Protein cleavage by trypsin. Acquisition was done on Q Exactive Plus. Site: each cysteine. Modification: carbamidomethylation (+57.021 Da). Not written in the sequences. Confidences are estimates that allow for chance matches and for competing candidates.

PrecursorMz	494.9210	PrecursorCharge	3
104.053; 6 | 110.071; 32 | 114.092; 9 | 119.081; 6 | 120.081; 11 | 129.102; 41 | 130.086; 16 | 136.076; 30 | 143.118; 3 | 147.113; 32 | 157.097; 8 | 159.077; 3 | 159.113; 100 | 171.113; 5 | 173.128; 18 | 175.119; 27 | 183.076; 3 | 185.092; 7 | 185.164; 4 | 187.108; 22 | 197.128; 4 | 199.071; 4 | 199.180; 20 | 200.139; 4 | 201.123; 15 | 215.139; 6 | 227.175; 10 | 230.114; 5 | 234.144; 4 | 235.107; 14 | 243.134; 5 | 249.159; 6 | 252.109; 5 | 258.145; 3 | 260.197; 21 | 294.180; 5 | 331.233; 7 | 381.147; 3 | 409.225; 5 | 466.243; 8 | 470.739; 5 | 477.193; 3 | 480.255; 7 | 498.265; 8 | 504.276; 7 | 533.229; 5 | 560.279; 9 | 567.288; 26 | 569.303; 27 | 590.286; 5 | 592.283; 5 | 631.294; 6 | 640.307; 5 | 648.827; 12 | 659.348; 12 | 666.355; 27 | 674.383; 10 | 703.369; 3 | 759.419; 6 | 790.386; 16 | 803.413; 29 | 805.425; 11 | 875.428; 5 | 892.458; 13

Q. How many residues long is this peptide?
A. The peptide has 13 residues.

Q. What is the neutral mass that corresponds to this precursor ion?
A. Neutral mass: 1481.741 Da; formula: (m/z − 1.00728) × 3.

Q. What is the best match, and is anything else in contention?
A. SVLENHHVSAAYR
Reliability: 99%
Lower-ranked matches: none in contention

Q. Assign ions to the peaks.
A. Imm-H 110.071 | Imm-Y 136.076 | internal SA 159.077 | a2 159.113 | y1 175.119 | b2 187.108 | internal LE-CO 215.139 | internal SAA 230.114 | internal AY 235.107 | internal LE 243.134 | internal NH 252.109 | internal VSA 258.145 | y8++ 470.739 | y4 480.255 | y5 567.288 | y10++ 592.283 | y11-NH3++ 640.307 | y11++ 648.827 | y6 666.355 | y7 803.413